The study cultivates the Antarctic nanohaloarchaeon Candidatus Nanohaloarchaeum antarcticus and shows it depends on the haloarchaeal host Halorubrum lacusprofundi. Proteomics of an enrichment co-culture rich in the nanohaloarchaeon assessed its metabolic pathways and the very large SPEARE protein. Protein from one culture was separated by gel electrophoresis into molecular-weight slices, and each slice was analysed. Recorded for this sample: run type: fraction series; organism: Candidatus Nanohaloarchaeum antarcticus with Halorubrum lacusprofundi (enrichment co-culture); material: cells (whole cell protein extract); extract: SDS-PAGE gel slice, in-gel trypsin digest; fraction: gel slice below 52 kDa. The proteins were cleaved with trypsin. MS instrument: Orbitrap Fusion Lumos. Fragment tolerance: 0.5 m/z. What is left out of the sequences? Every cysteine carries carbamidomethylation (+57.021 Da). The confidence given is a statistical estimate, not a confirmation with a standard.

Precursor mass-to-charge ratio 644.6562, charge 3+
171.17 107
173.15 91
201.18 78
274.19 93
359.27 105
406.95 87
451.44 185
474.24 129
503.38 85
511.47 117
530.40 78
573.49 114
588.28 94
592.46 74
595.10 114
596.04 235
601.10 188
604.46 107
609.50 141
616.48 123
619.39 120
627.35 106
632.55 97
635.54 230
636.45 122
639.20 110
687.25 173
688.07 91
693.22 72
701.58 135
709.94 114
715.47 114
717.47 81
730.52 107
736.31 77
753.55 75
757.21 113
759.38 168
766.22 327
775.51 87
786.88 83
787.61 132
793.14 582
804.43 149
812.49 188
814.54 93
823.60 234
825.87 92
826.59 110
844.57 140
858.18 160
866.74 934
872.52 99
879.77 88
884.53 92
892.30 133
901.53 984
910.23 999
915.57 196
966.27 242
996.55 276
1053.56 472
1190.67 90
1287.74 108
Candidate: LSSNENPHGPSPAAVDAIR
Probability correct: 99%
Elemental formula: C81H130N26O29; Theoretical neutral mass: 1930.9497 Da; Backbone bonds with an ion: 14 of 18; Order taken from the database: S3-N4, P10-S11, A17-I18
Fragment annotation:
171.17 107 unknown
173.15 91 a2
201.18 78 b2
274.19 93 unknown
359.27 105 y3
406.95 87 y8^2
451.44 185 unknown
474.24 129 y4
503.38 85 unknown
511.47 117 unknown
530.40 78 unknown
573.49 114 y5
588.28 94 unknown
592.46 74 unknown
595.10 114 unknown
596.04 235 y12^2
601.10 188 unknown
604.46 107 unknown
609.50 141 b12^2
616.48 123 unknown
619.39 120 unknown
627.35 106 y6-NH3 or b6-H2O
632.55 97 unknown
635.54 230 unknown
636.45 122 unknown
639.20 110 unknown
687.25 173 unknown
688.07 91 unknown
693.22 72 y14-NH3^2
701.58 135 y14^2
709.94 114 unknown
715.47 114 y7
717.47 81 unknown
730.52 107 unknown
736.31 77 unknown
753.55 75 unknown
757.21 113 unknown
759.38 168 unknown
766.22 327 y15^2
775.51 87 unknown
786.88 83 unknown
787.61 132 b16^2
793.14 582 unknown
804.43 149 unknown
812.49 188 y8
814.54 93 unknown
823.60 234 unknown
825.87 92 unknown
826.59 110 unknown
844.57 140 unknown
858.18 160 unknown
866.74 934 y17^2
872.52 99 unknown
879.77 88 b18^2
884.53 92 unknown
892.30 133 unknown
901.53 984 unknown
910.23 999 y18^2
915.57 196 unknown
966.27 242 unknown
996.55 276 y10
1053.56 472 y11
1190.67 90 y12
1287.74 108 y13